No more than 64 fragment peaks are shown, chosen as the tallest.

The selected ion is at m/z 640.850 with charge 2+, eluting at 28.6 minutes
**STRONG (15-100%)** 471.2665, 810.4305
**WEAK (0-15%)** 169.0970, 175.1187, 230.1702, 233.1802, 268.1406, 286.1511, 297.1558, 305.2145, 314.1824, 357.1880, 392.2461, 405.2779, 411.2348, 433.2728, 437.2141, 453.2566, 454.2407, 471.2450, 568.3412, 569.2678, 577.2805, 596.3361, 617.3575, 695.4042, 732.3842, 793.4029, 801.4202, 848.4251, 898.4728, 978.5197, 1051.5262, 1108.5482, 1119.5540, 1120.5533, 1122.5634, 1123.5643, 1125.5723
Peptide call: (tmtpro)-QYVDPAQR (almost certain)
Mods: a TMTpro tag on the N-terminus; Formula: C50[13C]7H90N14[15N]2O17; Theoretical neutral mass: 1279.6845 Da; Explained intensity: 76%; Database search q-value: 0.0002; Organism: Mus musculus; Measured neutral mass: 1279.685 Da; Order taken from the database: P5-A6
Assigned peaks:
- 169.0970: int(PA)
- 175.1187: y1
- 286.1511: y2-NH3
- 297.1558: int(PAQ)
- 305.2145: whole tag
- 357.1880: y3-NH3
- 405.2779: a1
- 433.2728: b1
- 453.2566: y4-H2O
- 454.2407: y4-NH3
- 471.2665: y4
- 568.3412: a2
- 569.2678: y5-NH3
- 596.3361: b2
- 695.4042: b3
- 793.4029: b4-NH3
- 810.4305: b4
- 848.4251: y7
- 978.5197: b6

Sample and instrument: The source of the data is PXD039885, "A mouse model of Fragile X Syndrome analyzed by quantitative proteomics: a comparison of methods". The biological material was derived from Mus musculus. Cleavage enzyme: trypsin. Spectra were recorded on Orbitrap Eclipse using HCD fragmentation.